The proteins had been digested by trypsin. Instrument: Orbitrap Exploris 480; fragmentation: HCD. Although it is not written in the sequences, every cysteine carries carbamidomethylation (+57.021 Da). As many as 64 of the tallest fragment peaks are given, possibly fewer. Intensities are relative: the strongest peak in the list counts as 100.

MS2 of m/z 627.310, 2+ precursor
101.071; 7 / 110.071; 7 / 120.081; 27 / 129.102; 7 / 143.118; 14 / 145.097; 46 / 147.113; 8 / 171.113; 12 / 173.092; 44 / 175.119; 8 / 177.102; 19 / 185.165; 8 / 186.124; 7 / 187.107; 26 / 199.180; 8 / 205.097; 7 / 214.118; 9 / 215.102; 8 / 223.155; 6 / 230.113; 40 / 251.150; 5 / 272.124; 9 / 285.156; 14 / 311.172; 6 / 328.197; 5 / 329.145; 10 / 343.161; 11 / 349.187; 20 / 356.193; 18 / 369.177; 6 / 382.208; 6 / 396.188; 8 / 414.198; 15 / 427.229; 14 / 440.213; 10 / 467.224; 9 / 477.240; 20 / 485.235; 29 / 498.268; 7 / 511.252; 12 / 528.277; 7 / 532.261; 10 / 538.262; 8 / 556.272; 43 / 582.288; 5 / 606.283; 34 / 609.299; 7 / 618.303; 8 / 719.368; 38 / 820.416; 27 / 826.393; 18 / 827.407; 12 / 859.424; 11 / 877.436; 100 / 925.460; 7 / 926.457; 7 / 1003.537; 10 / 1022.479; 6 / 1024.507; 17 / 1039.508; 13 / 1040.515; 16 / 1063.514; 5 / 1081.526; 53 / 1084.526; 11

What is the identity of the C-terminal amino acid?
It is arginine (R).

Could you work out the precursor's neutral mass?
Result 1252.605 Da; calc: (m/z − 1.00728) × 2.

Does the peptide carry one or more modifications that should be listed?
No reportable modification.

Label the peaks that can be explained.
175.119 y1 +R
477.240 y4 +TNS
606.283 y5 +E
719.368 y6 +L
820.416 y7 +T
877.436 y8 +G
1024.507 y9 +F
1081.526 y10 +G
173.092 b2 +TA
230.113 b3 +G
859.424 y8-H2O
1063.514 y10-H2O
532.261 y10-H2O++
145.097 a2
618.303 parent-H2O++
177.102 internal GF-CO
205.097 internal GF
120.081 F immonium

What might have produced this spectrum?
TAGFGTLETNSR [0.99]

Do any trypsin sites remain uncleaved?
No missed cleavages.

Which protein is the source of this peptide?
RepB replication protein (repBp10, Q1M8C3, Rhizobium johnstonii), residues 248 to 259.

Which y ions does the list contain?
y1, y4, y5, y6, y7, y8, y9 and y10.

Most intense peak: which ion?
The ion y8 gives the peak at m/z 877.436; it corresponds to the last 8 residues (GTLETNSR), charge 1+.